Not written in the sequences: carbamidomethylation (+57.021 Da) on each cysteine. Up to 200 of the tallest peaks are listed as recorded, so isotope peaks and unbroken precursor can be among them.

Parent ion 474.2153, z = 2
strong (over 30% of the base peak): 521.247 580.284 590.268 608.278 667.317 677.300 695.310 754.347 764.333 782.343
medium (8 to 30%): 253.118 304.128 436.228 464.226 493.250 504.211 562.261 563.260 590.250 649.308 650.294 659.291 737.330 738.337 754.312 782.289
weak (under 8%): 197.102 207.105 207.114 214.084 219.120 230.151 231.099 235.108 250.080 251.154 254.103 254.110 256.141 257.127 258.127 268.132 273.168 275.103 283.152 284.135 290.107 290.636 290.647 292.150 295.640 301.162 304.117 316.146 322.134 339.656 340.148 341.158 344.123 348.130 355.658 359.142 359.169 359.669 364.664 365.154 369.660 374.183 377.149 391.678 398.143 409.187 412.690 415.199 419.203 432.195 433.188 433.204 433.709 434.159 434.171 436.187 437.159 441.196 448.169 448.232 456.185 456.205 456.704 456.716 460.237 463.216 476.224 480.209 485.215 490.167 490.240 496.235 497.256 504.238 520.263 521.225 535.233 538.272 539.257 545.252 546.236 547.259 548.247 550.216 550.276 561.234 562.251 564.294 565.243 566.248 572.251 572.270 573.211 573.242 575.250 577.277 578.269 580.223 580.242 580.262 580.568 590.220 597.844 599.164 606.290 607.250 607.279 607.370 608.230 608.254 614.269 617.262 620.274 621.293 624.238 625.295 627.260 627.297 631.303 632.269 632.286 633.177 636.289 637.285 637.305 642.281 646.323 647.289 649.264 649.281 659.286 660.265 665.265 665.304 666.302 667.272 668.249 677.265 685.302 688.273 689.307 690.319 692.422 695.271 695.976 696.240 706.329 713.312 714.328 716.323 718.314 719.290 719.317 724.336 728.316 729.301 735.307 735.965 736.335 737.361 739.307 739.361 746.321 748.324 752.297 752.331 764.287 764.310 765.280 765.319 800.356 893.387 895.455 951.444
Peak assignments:
782.343 b8
667.317 a7
695.310 b7
754.347 a8
608.278 b6
677.300 b7-H2O
580.284 a6
521.247 b5
764.333 b8-H2O
590.268 b6-H2O
464.226 b4
436.228 a4
253.118 y2
493.250 a5
301.162 b3
295.640 b6-H2O++
273.168 a3
235.108 y2-H2O
284.135 b3-NH3
391.678 b8++
340.148 y3
197.102 b2-NH3
283.152 b3-H2O
ID: RGSYGSSSF - 99%
Calculated mass: 946.4145 Da | Mass error: +1.7 ppm | Explained intensity: 64% | Backbone bonds with an ion: 6 of 8 | Source protein: Keratin, type I cytoskeletal 10 (KRT10, P13645) | Taxon: Homo sapiens | Neutral mass: 946.416 Da | Order not shown by the fragments: R1-S3

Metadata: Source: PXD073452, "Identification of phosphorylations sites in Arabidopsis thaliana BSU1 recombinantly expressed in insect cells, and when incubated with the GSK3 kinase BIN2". The sample originates from Arabidopsis thaliana. Digestion was done with chymotrypsin.